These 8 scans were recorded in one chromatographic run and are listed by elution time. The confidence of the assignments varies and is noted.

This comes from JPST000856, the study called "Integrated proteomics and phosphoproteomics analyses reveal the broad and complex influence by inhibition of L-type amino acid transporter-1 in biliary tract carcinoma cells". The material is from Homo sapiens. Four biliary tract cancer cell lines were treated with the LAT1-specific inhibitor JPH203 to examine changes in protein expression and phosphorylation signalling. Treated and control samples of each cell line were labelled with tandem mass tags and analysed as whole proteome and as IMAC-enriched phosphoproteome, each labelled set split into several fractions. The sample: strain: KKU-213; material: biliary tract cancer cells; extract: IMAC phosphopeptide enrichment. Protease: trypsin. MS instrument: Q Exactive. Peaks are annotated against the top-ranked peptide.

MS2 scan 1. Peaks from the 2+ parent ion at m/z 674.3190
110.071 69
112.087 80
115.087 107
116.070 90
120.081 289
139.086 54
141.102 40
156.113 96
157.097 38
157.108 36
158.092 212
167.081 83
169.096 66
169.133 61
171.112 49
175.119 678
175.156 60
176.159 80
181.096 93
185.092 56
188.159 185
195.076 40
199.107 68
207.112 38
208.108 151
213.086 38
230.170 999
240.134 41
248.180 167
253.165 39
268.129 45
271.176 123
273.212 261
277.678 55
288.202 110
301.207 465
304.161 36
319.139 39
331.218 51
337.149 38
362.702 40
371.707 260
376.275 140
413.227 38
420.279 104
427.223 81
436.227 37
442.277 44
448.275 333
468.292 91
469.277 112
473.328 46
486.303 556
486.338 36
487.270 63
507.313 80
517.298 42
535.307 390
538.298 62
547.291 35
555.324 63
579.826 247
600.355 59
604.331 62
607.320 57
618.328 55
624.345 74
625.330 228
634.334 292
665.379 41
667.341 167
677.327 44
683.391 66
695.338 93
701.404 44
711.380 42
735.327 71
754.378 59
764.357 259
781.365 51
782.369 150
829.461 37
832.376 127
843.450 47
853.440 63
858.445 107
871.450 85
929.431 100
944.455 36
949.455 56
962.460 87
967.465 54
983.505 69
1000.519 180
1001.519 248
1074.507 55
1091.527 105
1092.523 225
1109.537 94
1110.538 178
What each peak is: 175.12 y1 +R, 288.20 y2 +L, 486.30 y4 +PT, 301.21 b1 +(+229.16)-A, 448.28 b2 +F, 535.31 b3 +S, 695.34 b4 +C(+57.02), 157.11 y1-H2O, 158.09 y1-NH3, 271.18 y2-NH3, 468.29 y4-H2O, 469.28 y4-NH3, 555.32 y5-H3PO4, 949.46 y8-H3PO4, 517.30 b3-H2O, 677.33 b4-H2O, 764.36 b5-H3PO4, 962.46 b7-H3PO4, 273.21 a1, 420.28 a2, 507.31 a3, 667.34 a4, 625.33 precursor-H3PO4 2+, 112.09 R-NH3 immonium, 120.08 F immonium, 230.17 cleaved tag
First choice: (+229.16)-AFSC(+57.02)S(+79.97)PTLR - 98%
Mods: a TMT 6/10/11-plex tag on the N-terminus, carbamidomethylation on C4 and phosphorylation on S5 | Error: -1.7 ppm | Species: Homo sapiens

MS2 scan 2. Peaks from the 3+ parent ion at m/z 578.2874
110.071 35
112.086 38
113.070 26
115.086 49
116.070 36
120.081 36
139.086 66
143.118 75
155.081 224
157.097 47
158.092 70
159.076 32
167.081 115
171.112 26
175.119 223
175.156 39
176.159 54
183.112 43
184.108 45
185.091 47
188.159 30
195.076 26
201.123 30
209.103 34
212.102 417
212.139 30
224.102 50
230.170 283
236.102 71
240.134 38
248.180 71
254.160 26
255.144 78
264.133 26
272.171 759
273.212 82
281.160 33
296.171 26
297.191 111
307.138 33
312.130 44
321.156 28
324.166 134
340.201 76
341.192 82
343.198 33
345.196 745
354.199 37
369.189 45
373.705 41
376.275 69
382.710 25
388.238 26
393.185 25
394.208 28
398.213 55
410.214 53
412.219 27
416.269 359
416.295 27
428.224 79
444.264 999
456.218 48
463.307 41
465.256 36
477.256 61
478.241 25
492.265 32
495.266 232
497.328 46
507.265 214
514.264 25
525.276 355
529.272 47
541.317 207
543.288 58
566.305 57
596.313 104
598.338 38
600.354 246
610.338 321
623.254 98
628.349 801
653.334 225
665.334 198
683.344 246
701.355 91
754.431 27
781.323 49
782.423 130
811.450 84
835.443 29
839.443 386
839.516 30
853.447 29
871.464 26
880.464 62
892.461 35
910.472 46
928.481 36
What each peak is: 175.12 y1 +R, 272.17 y2 +P, 623.25 y5 +PSS(+79.97), 312.13 y5 2+, 781.32 y7 +SA, 345.20 b1 +(+229.16)-D, 444.26 b2 +V, 541.32 b3 +P, 628.35 b4 +S, 782.42 b6 +PG, 839.44 b7 +G, 158.09 y1-NH3, 254.16 y2-H2O, 255.14 y2-NH3, 341.19 y3-H3PO4, 428.22 y4-H3PO4, 525.28 y5-H3PO4, 596.31 y6-H3PO4, 683.34 y7-H3PO4, 853.45 y9-H3PO4, 910.47 y10-H3PO4, 610.34 b4-H2O, 416.27 a2, 600.35 a4, 754.43 a6, 811.45 a7, 143.12 internal GL-CO, 155.08 internal PG, 157.10 internal PS-CO, 159.08 internal SA, 167.08 internal PS-H2O, 171.11 internal GL, 183.11 internal LS-H2O, 185.09 internal PS, 201.12 internal LS, 212.10 internal PGG, 412.22 internal PGGLS, 112.09 R-NH3 immonium, 230.17 cleaved tag
First choice: (+229.16)-DVPSPGGLSAPSS(+79.97)PR - 98%
Mods: a TMT 6/10/11-plex tag on the N-terminus and phosphorylation on S13 | Error: +0.5 ppm | Species: Homo sapiens

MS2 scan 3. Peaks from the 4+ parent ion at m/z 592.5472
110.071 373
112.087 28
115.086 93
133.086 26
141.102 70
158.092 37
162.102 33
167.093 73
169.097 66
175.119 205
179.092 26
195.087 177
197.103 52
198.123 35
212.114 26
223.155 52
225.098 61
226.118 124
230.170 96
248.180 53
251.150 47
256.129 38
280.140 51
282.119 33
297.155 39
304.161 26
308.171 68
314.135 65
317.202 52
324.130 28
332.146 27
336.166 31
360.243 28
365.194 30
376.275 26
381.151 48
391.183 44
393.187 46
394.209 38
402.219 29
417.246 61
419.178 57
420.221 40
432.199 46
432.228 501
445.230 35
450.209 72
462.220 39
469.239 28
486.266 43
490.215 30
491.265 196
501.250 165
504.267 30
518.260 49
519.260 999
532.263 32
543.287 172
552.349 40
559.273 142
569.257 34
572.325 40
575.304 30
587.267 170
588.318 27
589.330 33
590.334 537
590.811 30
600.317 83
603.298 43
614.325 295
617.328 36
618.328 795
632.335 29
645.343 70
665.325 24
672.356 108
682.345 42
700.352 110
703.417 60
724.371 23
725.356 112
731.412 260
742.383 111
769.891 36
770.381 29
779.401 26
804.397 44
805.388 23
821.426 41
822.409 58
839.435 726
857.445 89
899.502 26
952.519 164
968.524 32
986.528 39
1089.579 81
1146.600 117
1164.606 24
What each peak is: 175.12 y1 +R, 304.16 y2 +E, 417.25 y3 +L, 317.20 b1 +(+229.16)-S, 432.23 b2 +D, 519.26 b3 +S, 618.33 b4 +V, 731.41 b5 +L, 899.50 b7 +PA, 986.53 b8 +S, 590.81 b10 2+ +HG, 158.09 y1-NH3, 486.27 y4-H3PO4, 543.29 y5-H3PO4, 614.33 y6-H3PO4, 742.38 y7-H3PO4, 839.44 y8-H3PO4, 420.22 y8-H3PO4 2+, 952.52 y9-H3PO4, 1089.58 y10-H3PO4, 1146.60 y11-H3PO4, 769.89 y15-H3PO4 2+, 501.25 b3-H2O, 600.32 b4-H2O, 968.52 b8-H2O, 491.27 a3, 590.33 a4, 703.42 a5, 141.10 internal PA-CO, 167.09 internal HG-CO, 169.10 internal PA, 195.09 internal HG, 197.10 internal SH-CO, 198.12 internal PQ-CO, 223.16 internal HL-CO, 225.10 internal SH, 226.12 internal PQ, 251.15 internal HL, 256.13 internal PAS, 282.12 internal SHG, 297.16 internal PQA, 308.17 internal GHL, 332.15 internal HGH, 393.19 internal PASH, 419.18 internal SHGH, 445.23 internal HGHL, 450.21 internal PASHG, 587.27 internal PASHGH, 110.07 H immonium, 112.09 R-NH3 immonium, 230.17 cleaved tag
First choice: (+229.16)-SDSVLPASHGHLPQAGS(+79.97)LER - 99%
Mods: a TMT 6/10/11-plex tag on the N-terminus and phosphorylation on S17 | Error: +0.6 ppm | Species: Homo sapiens

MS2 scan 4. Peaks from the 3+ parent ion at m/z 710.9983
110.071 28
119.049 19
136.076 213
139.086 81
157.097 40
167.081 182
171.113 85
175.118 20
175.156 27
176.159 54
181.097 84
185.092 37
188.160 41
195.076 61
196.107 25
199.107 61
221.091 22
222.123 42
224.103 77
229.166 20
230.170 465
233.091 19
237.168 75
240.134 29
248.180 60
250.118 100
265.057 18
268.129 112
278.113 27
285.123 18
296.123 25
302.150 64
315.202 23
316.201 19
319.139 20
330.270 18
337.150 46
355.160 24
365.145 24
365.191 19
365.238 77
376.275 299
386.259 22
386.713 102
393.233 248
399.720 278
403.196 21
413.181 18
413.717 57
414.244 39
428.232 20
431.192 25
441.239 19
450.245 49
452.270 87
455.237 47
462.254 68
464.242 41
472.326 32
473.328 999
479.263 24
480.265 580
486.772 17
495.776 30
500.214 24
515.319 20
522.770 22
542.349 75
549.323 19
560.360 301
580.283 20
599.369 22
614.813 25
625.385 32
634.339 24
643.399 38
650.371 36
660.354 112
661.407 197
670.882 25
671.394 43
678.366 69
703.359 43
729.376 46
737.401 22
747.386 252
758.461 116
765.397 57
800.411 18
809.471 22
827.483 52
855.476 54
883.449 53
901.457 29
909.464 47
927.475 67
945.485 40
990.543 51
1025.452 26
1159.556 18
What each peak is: 376.28 y1 +K(+229.16), 473.33 y2 +P, 237.17 y2 2+, 560.36 y3 +S, 661.41 y4 +T, 758.46 y5 +P, 393.23 b1 +(+229.16)-Y, 480.27 b2 +S, 678.37 b4 +PT, 542.35 y3-H2O, 643.40 y4-H2O, 827.48 y6-H3PO4, 414.24 y6-H3PO4 2+, 990.54 y7-H3PO4, 495.78 y7-H3PO4 2+, 462.25 b2-H2O, 660.35 b4-H2O, 747.39 b5-H3PO4, 945.49 b7-H3PO4, 1025.45 b7-H2O, 365.24 a1, 452.27 a2, 549.32 a3, 650.37 a4, 157.10 internal SP-CO, 167.08 internal SP-H2O, 171.11 internal PT-CO, 181.10 internal PT-H2O, 185.09 internal SP, 199.11 internal PT, 265.06 internal S(+79.97)P, 136.08 Y immonium, 230.17 cleaved tag
First choice: (+229.16)-YSPTS(+79.97)PTYS(+79.97)PTSPK(+229.16) - 55%; alternatively (+229.16)-YSPTSPT(+79.97)YS(+79.97)PTSPK(+229.16) - 40%
Species: Homo sapiens

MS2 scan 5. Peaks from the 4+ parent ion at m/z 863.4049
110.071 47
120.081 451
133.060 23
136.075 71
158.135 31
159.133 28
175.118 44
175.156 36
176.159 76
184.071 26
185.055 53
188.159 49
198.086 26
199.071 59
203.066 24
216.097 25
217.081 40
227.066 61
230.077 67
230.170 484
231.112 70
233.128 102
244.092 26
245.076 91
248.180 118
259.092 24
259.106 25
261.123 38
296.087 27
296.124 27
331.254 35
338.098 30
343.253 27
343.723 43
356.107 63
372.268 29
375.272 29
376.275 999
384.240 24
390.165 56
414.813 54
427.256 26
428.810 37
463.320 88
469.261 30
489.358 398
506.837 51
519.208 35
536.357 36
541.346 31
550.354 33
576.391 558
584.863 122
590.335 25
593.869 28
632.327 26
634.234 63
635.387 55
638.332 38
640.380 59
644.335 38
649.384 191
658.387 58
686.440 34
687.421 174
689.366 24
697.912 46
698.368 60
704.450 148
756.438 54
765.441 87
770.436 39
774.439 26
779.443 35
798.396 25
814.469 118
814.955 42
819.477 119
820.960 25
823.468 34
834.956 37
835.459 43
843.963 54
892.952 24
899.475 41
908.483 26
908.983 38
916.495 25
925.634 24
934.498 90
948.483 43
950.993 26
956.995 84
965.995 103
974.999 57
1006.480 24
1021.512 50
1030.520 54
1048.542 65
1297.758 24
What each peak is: 376.28 y1 +K(+229.16), 489.36 y2 +I, 576.39 y3 +S, 704.45 y4 +Q, 819.48 y5 +D, 934.50 y6 +D, 1048.54 y7 +N, 372.27 b2 2+ +(+229.16)-RK(+229.16), 428.81 b3 2+ +L, 686.44 y4-H2O, 687.42 y4-NH3, 343.72 y4-H2O 2+, 916.50 y6-H2O, 925.63 b4-H3PO4, 463.32 b4-H3PO4 2+, 506.84 b5-H3PO4 2+, 550.35 b6-H3PO4 2+, 590.34 b6-H2O 2+, 593.87 b7-H3PO4 2+, 658.39 b8-H3PO4 2+, 698.37 b8-H2O 2+, 892.95 b11-H3PO4 2+, 198.09 internal QS-H2O, 199.07 internal SE-H2O, 216.10 internal QS, 217.08 internal SE, 227.07 internal ED-H2O, 230.08 internal ND, 244.09 internal DQ, 245.08 internal ED, 259.09 internal EE, 120.08 F immonium, 136.08 Y immonium, 230.17 cleaved tag
First choice: (+229.16)-RK(+229.16)LS(+79.97)SSSEPY(+79.97)EEDEFNDDQSIK(+229.16) - 70%; alternatively (+229.16)-RK(+229.16)LS(+79.97)SS(+79.97)SEPYEEDEFNDDQSIK(+229.16) - 10%; alternatively (+229.16)-RK(+229.16)LS(+79.97)SSS(+79.97)EPYEEDEFNDDQSIK(+229.16) - 10%; alternatively (+229.16)-RK(+229.16)LSS(+79.97)SSEPY(+79.97)EEDEFNDDQSIK(+229.16) - 5%
Species: Homo sapiens

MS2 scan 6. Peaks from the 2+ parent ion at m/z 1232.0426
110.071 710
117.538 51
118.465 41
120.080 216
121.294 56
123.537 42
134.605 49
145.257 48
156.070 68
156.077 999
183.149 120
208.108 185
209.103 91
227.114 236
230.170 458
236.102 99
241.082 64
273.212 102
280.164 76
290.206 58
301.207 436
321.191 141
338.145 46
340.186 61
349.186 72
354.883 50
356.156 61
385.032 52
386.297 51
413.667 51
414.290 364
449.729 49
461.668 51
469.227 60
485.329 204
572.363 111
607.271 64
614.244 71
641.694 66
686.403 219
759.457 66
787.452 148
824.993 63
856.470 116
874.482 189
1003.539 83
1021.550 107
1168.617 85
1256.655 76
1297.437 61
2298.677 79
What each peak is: 156.08 y1 +H, 227.11 y2 +A, 356.16 y3 +E, 614.24 y5 +EE, 301.21 b1 +(+229.16)-A, 414.29 b2 +L, 485.33 b3 +A, 572.36 b4 +S, 686.40 b5 +N, 787.45 b6 +T, 874.48 b7 +S, 1021.55 b8 +F, 1168.62 b9 +F, 209.10 y2-H2O, 338.15 y3-H2O, 856.47 b7-H2O, 1003.54 b8-H2O, 273.21 a1, 386.30 a2, 759.46 a6, 340.19 internal PIE, 469.23 internal PIEE, 110.07 H immonium, 120.08 F immonium, 230.17 cleaved tag
First choice: (+229.16)-ALASNTSFFSGC(+57.02)S(+79.97)PIEEEAH - 60%; alternatively (+229.16)-ALASNTSFFS(+79.97)GC(+57.02)SPIEEEAH - 35%

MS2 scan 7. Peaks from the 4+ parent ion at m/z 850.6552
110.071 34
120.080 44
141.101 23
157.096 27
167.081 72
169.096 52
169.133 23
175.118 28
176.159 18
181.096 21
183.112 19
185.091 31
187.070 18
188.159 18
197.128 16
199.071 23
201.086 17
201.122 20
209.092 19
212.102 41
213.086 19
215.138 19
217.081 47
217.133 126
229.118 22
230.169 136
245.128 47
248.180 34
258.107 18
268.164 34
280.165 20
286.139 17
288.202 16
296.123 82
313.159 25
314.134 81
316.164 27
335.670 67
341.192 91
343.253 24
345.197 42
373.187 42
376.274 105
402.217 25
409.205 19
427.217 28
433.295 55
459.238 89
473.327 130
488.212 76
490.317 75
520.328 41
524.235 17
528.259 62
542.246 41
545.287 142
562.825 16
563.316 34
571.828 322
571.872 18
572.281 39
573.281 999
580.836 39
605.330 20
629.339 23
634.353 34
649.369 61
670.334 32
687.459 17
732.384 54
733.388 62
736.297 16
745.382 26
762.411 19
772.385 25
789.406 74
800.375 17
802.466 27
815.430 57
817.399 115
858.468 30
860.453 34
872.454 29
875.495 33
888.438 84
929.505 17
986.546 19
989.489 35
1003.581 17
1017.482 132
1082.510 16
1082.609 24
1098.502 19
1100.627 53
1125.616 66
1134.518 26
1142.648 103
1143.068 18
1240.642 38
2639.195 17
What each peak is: 175.12 y1 +R, 345.20 b1 +(+229.16)-D, 402.22 b2 +G, 459.24 b3 +G, 573.28 b4 +N, 670.33 b5 +P, 817.40 b6 +F, 888.44 b7 +A, 1017.48 b8 +E, 341.19 y3-H3PO4, 634.35 y5-H3PO4, 762.41 y6-H3PO4, 875.50 y7-H3PO4, 528.26 y8-NH3 2+, 1142.65 y10-H3PO4, 571.83 y10-H3PO4 2+, 629.34 y11-H3PO4 2+, 815.43 y14-H3PO4 2+, 872.45 y15-H3PO4 2+, 1134.52 y19-H2O 2+, 1143.07 y20-H3PO4 2+, 800.38 b6-NH3, 545.29 a4, 789.41 a6, 989.49 a8, 141.10 internal PA-CO, 157.10 internal PS-CO, 167.08 internal PS-H2O, 169.10 internal PA, 185.09 internal PS, 199.07 internal SE-H2O, 201.09 internal AE, 201.12 internal LD-CO, 212.10 internal NP, 213.09 internal DP, 217.08 internal SE, 217.13 internal PF-CO, 229.12 internal LD, 245.13 internal PF, 268.16 internal PAV, 296.12 internal EPS-H2O, 314.13 internal EPS, 316.16 internal PFA, 373.19 internal PFQ, 427.22 internal PSEL, 488.21 internal PFQD, 542.25 internal PSELD, 110.07 H immonium, 120.08 F immonium, 230.17 cleaved tag
First choice: (+229.16)-DGGNPFAEPSELDNPFQDPAVIQHRPS(+79.97)R - 99%
Mods: a TMT 6/10/11-plex tag on the N-terminus and phosphorylation on S27 | Error: +1.0 ppm | Species: Homo sapiens

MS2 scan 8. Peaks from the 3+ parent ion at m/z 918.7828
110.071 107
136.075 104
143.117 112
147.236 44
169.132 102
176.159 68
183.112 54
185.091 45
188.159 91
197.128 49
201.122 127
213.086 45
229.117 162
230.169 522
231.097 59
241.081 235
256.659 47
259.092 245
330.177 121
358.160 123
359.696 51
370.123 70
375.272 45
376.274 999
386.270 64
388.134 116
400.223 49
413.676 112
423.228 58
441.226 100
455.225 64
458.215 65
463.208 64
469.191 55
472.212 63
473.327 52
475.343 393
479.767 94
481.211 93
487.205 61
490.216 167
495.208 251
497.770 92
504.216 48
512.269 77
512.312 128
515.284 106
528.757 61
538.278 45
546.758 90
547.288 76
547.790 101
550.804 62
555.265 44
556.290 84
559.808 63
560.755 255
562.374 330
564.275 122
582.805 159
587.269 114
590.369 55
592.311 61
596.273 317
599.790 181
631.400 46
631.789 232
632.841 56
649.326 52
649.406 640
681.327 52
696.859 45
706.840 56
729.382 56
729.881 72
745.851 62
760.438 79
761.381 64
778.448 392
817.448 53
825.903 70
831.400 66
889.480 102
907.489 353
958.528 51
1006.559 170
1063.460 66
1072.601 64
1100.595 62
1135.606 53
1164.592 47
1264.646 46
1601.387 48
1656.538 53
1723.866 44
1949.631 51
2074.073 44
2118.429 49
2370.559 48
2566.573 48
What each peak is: 376.27 y1 +K(+229.16), 475.34 y2 +V, 562.37 y3 +S, 649.41 y4 +S, 778.45 y5 +E, 907.49 y6 +E, 1006.56 y7 +V, 1135.61 y8 +E, 1264.65 y9 +E, 386.27 b1 +(+229.16)-R, 504.22 b6 2+, 560.76 b7 2+ +L, 596.27 b8 2+ +A, 631.79 b9 2+ +A, 681.33 b10 2+ +V, 745.85 b11 2+ +E, 631.40 y4-H2O, 760.44 y5-H2O, 889.48 y6-H2O, 512.31 b3-H3PO4, 256.66 b3-H3PO4 2+, 330.18 b4-H3PO4 2+, 413.68 b5-H2O 2+, 455.23 b6-H3PO4 2+, 495.21 b6-H2O 2+, 547.29 b8-H3PO4 2+, 587.27 b8-H2O 2+, 1164.59 b9-H3PO4, 582.81 b9-H3PO4 2+, 696.86 b11-H3PO4 2+, 761.38 b12-H3PO4 2+, 825.90 b13-H3PO4 2+, 201.12 internal VE-CO, 229.12 internal VE, 231.10 internal EE-CO, 241.08 internal EE-H2O, 259.09 internal EE, 358.16 internal VEE, 370.12 internal EEE-H2O, 388.13 internal EEE, 487.21 internal VEEE, 136.08 Y immonium, 230.17 cleaved tag, 547.79 b8-H3PO4 2+ M+1
First choice: (+229.16)-RGS(+79.97)M(+15.99)SYLAAVEEEVEESSVK(+229.16) - 99%
Mods: a TMT 6/10/11-plex tag on the N-terminus, phosphorylation on S3, oxidation on M4 and a TMT 6/10/11-plex tag on K20 | Error: +1.1 ppm | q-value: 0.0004 | Species: Homo sapiens